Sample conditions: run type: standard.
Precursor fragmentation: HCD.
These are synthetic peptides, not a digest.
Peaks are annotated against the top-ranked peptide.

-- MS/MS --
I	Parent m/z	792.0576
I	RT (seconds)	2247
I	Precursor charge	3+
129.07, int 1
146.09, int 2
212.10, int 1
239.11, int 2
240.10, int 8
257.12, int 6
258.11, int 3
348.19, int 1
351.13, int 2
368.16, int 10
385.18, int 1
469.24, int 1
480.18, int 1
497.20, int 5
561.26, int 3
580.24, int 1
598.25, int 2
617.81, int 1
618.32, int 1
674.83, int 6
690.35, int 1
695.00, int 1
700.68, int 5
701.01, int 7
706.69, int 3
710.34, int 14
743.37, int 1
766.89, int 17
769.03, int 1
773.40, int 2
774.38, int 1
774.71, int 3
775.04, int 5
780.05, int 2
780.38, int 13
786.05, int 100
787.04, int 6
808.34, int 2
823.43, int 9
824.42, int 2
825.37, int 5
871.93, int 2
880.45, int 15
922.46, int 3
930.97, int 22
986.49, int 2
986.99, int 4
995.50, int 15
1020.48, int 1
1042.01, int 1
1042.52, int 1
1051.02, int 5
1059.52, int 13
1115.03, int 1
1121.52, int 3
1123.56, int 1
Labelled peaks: 348.19 = y3, 690.35 = y6, 1020.48 = y9, 1121.52 = y10, 561.26 = y10 2+, 617.81 = y11 2+, 674.83 = y12 2+, 710.34 = y13 2+, 766.89 = y14 2+, 823.43 = y15 2+, 880.45 = y16 2+, 930.97 = y17 2+, 995.50 = y18 2+, 1059.52 = y19 2+, 706.69 = y19 3+, 1123.56 = y20 2+, 257.12 = b2, 385.18 = b3, 922.46 = y17-NH3 2+, 986.49 = y18-H2O 2+, 986.99 = y18-NH3 2+, 1051.02 = y19-NH3 2+, 239.11 = b2-H2O, 240.10 = b2-NH3, 368.16 = b3-NH3, 497.20 = b4-NH3, 598.25 = b5-NH3, 825.37 = b7-NH3, 786.05 = prec-H2O 3+, 258.11 = internal QE
Peptide matches:
#1 QQQETNLLANLTTNDARDNSK	secure
PTMs: none
Molecular formula: C95H160N32O39
Calculated monoisotopic mass: 2373.1520 Da
Error: -0.5 ppm
Precursor neutral mass: 2373.151 Da
Order taken from the database: T13-D15, A16-D18, N19-K21